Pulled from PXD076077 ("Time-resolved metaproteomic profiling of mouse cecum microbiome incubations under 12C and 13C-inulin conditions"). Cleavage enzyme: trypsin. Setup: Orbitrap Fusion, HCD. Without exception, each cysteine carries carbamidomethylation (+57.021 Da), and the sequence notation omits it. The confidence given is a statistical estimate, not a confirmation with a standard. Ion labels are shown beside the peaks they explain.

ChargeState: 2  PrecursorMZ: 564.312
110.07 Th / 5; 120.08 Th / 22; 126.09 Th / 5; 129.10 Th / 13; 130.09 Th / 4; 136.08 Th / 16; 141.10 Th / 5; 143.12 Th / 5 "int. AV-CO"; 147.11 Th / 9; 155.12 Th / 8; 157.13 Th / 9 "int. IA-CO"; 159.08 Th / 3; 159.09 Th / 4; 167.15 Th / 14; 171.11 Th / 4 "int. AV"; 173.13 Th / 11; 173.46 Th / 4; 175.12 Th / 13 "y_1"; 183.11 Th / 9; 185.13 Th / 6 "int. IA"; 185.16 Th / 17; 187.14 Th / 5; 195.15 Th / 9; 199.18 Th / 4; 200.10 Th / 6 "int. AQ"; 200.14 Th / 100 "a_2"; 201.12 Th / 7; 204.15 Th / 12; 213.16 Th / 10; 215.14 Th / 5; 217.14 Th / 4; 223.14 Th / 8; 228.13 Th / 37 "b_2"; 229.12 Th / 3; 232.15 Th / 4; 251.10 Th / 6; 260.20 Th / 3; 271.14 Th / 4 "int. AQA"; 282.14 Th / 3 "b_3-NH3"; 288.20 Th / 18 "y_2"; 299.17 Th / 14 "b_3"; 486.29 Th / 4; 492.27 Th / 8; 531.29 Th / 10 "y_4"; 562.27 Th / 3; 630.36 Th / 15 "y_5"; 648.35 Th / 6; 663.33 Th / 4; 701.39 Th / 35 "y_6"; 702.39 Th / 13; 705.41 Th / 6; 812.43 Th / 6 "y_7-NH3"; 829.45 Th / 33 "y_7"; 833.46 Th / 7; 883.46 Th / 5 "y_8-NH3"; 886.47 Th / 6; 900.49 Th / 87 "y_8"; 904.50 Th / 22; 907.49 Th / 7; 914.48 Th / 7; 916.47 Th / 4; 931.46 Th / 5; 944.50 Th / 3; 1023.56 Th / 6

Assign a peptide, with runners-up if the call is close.
- NIAQAVNELR (0.99)

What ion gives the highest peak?
That peak, m/z 200.14, is a_2: the first 2 residues (NI), charge 1+, minus CO.

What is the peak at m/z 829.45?
The peak at m/z 829.45 comes from y_7, that is, the last 7 residues (QAVNELR), charge 1+.

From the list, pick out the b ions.
b2 and b3.